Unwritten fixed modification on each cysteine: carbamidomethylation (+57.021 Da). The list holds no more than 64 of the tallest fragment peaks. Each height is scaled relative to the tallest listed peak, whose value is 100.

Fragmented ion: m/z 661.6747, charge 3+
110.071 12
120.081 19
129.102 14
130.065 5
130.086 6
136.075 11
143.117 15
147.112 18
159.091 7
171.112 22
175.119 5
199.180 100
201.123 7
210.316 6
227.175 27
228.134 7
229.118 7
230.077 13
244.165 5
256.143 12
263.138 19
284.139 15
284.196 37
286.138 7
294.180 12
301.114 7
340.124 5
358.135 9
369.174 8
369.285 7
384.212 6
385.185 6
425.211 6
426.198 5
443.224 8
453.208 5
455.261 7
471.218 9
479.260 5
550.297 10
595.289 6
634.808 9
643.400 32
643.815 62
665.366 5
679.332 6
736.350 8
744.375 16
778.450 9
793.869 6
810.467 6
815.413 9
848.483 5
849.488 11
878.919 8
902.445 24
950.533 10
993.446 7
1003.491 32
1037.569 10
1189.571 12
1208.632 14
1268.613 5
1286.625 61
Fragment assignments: [(199.180, "a2+"), (643.815, "y12++"), (1286.625, "y12+"), (284.196, "b3+"), (1003.491, "y10+"), (227.175, "b2+"), (902.445, "y9+"), (171.112, "IG internal"), (120.081, "immonium F"), (147.112, "y1+"), (744.375, "y7+"), (284.139, "PW internal"), (143.117, "IG-CO internal"), (129.102, "y1-H2O+"), (230.077, "DGG internal"), (110.071, "immonium H"), (256.143, "PW-CO internal"), (294.180, "y2+"), (1189.571, "y11+"), (550.297, "y5+"), (815.413, "y8+"), (634.808, "y12-H2O++"), (878.919, "y18++"), (736.350, "y15++"), (286.138, "GLD internal"), (159.091, "immonium W"), (301.114, "DGGA internal"), (229.118, "LD internal"), (201.123, "LD-CO internal"), (130.086, "y1-NH3+"), (595.289, "y11++"), (793.869, "y16++"), (679.332, "y13++"), (385.185, "PWT internal"), (479.260, "y4+"), (1268.613, "y12-H2O+")]
Proposed peptides:
#1 IIGLDGGAPWTSAGHANAFK	99%
Elemental formula: C90H135N25O26
Precursor mass error: +0.6 ppm
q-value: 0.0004
Protein: Profilin (LOC116295971, A0A6P8HWP0)
Protein positions: 28-47
Observed mass: 1982.002 Da
Specificity: one end was not made by the enzyme
Stretches of unproven order: G14-H15, N17-A18

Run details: The sample analysed here came from Actinia fragacea. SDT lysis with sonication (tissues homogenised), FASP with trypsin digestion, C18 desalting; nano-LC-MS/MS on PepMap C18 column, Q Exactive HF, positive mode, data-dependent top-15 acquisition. Experimental condition: material: nematocysts; extract: SDT buffer protein extract, trypsin digest. The peptides result from digestion with trypsin. Analysis was carried out on Q Exactive HF.